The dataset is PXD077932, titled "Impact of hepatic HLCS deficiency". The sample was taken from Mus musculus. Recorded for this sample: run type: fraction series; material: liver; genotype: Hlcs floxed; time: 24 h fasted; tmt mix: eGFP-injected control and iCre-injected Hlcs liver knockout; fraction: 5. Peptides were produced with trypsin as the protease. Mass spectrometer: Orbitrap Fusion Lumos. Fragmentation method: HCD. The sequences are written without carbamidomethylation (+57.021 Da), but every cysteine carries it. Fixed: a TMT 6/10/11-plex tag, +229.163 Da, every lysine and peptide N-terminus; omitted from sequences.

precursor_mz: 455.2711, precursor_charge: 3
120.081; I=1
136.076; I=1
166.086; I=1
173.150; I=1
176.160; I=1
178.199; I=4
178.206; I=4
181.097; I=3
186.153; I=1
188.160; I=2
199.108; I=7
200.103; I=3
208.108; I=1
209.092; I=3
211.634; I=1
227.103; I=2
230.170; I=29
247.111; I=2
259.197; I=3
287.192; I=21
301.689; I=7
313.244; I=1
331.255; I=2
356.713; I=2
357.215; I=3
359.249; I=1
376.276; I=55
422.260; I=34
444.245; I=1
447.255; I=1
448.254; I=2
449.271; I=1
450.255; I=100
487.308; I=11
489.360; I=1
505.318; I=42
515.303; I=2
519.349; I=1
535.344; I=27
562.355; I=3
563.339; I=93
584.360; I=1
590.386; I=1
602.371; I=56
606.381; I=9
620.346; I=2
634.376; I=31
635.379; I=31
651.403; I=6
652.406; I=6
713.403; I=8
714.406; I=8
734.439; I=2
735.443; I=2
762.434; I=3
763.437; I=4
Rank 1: GYLAQPEK, very high, 99%
PTMs: only the fixed ones
Molecular formula: C57[13C]8H104N12[15N]2O17
Precursor mass error: +0.1 ppm
Matched intensity: 84%
Bonds covered: 7 of 7
Protein: NAD-capped RNA hydrolase NUDT12 (Nudt12, Q9DCN1)
Position in protein: 186-193
Measured neutral mass: 1362.791 Da
Marked peaks: y1 (376.28), y2 (505.32), y3 (602.37), y3++ (301.69), b1 (287.19), b2 (450.26), b3 (563.34), b4 (634.38), b5 (762.43), y1-NH3 (359.25), y2-H2O (487.31), y3-H2O (584.36), y4-NH3 (713.40), y4-H2O++ (356.71), a1 (259.20), a2 (422.26), a3 (535.34), a4 (606.38), a5 (734.44), parent-H2O+++ (449.27), int(PE-CO) (199.11), int(AQ) (200.10), int(PE-H2O) (209.09), int(PE) (227.10), Imm-Y (136.08), whole tag (230.17)